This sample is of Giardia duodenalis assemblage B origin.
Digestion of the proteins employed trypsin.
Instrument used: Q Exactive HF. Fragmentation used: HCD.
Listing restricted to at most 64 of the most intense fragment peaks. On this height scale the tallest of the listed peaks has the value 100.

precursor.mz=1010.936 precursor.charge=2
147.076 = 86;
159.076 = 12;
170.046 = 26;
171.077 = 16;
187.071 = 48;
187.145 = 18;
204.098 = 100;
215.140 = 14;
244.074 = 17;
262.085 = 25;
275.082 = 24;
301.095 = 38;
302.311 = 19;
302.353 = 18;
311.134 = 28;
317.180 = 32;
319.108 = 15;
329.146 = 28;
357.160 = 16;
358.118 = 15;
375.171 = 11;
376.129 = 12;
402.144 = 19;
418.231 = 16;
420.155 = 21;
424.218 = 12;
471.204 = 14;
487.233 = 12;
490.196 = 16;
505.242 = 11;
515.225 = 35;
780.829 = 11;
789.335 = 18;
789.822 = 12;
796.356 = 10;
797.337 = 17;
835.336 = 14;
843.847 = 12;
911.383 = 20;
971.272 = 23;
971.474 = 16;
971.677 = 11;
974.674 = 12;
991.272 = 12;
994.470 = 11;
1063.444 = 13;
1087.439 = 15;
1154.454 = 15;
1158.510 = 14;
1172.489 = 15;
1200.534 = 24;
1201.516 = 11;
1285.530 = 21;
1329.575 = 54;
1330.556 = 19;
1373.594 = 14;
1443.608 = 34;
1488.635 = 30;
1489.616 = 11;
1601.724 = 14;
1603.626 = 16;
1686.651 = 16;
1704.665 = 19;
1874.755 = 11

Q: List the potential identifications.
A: GTC[+57.0215]TIDNTSHLENC[+57.0215]TLGQ, 0.99

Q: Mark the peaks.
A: 147.076 y1; 159.076 b2; 187.071 y2-NH3; 187.145 internal TI-CO; 204.098 y2; 215.140 internal TI; 244.074 internal TC[+57.0215]-H2O; 262.085 internal TC[+57.0215]; 275.082 internal NC[+57.0215]; 301.095 b3-H2O; 317.180 y3; 319.108 b3; 357.160 internal C[+57.0215]TI-H2O; 358.118 internal NC[+57.0215]T-H2O; 375.171 internal C[+57.0215]TI; 376.129 internal NC[+57.0215]T; 402.144 b4-H2O; 418.231 y4; 420.155 b4; 490.196 internal C[+57.0215]TID; 515.225 b5-H2O; 843.847 b15-H2O++; 1087.439 b10; 1158.510 y10; 1200.534 b11; 1329.575 b12; 1373.594 y12; 1443.608 b13; 1488.635 y13; 1601.724 y14; 1603.626 b14; 1686.651 b15-H2O; 1704.665 b15

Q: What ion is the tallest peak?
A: mz=204.098; ion=y2; description=the last 2 residues (GQ), charge 1+

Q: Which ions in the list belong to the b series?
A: b2, b3, b4, b10, b11, b12, b13, b14 and b15.

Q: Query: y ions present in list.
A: y1, y2, y3, y4, y10, y12, y13 and y14.

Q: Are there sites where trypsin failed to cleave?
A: Count: 0.